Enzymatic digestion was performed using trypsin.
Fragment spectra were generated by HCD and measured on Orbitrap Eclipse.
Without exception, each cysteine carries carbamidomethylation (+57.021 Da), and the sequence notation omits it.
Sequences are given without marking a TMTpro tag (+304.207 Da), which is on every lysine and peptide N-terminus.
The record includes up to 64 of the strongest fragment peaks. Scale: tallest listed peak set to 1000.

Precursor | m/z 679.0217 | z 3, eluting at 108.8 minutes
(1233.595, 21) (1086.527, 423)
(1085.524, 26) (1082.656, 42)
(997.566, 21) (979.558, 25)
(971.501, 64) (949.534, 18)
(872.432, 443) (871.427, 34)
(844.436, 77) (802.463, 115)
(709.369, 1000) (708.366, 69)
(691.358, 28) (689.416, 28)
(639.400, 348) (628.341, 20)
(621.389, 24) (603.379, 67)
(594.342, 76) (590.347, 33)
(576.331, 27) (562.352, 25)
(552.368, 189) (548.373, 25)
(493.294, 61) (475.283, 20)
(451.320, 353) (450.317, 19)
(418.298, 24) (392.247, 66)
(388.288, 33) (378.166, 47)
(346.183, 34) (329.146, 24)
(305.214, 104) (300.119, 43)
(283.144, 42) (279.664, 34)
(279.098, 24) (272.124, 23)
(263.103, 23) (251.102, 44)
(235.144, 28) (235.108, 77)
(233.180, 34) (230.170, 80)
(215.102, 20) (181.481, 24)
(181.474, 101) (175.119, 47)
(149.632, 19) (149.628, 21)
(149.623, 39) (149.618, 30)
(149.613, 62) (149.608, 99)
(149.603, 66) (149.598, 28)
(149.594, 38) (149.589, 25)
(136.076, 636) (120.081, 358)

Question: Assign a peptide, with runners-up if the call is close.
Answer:
- STTN(deam)YVDFYSTK [very strong, 99%]

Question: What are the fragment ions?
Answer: y1 +K (451.32), y2 +T (552.37), y3 +S (639.40), y4 +Y (802.46), y5 +F (949.53), b1 +S (392.25), b2 +T (493.29), b3 +T (594.34), b4 +N(deam) (709.37), b5 +Y (872.43), b6 +V (971.50), b7 +D (1086.53), b8 +F (1233.60), y3-H2O (621.39), b2-H2O (475.28), b3-H2O (576.33), b4-H2O (691.36), a5 (844.44), int. VD (215.10), int. DF-CO (235.11), int. YS (251.10), int. DF (263.10), int. N(deam)Y (279.10), int. N(deam)YV (378.17), imm. F (120.08), imm. Y (136.08), tag ion (305.21)